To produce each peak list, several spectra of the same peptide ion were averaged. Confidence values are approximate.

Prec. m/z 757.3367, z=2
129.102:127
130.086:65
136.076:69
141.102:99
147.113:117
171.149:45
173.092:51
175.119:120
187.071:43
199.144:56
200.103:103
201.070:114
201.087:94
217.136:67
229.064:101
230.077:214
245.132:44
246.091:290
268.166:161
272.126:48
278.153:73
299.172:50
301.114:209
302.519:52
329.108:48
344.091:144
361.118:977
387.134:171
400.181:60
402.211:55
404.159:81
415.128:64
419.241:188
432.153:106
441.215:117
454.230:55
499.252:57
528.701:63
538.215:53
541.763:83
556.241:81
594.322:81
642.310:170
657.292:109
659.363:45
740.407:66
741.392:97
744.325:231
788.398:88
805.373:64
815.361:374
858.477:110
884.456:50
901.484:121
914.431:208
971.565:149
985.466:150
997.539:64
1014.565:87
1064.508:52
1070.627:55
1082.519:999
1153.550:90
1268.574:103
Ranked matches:
  MNDAPAVASTDYMK (near certain, 99%)
Formula: C63H100N16O23S2 | Monoisotopic mass: 1512.6589 Da | Matched intensity: 65% | Bond coverage: 12 of 13 | Protein's organism: Escherichia coli
Peaks accounted for: 129.102 y1-H2O+ | 130.086 y1-NH3+ | 136.076 Imm-Y | 147.113 y1+ | 187.071 internal DA | 229.064 b2-NH3+ | 230.077 internal ND | 246.091 b2+ | 268.166 internal PAV | 278.153 y2+ | 301.114 internal NDA | 344.091 b3-NH3+ | 361.118 b3+ | 404.159 a4+ | 415.128 b4-NH3+ | 432.153 b4+ | 441.215 y3+ | 541.763 y10++ | 556.241 y4+ | 657.292 y5+ | 744.325 y6+ | 815.361 y7+ | 914.431 y8+ | 985.466 y9+ | 1064.508 y10-H2O+ | 1082.519 y10+ | 1153.550 y11+ | 1268.574 y12+

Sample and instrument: Sampled organism(s): Escherichia coli. The data were collected using HCD fragmentation.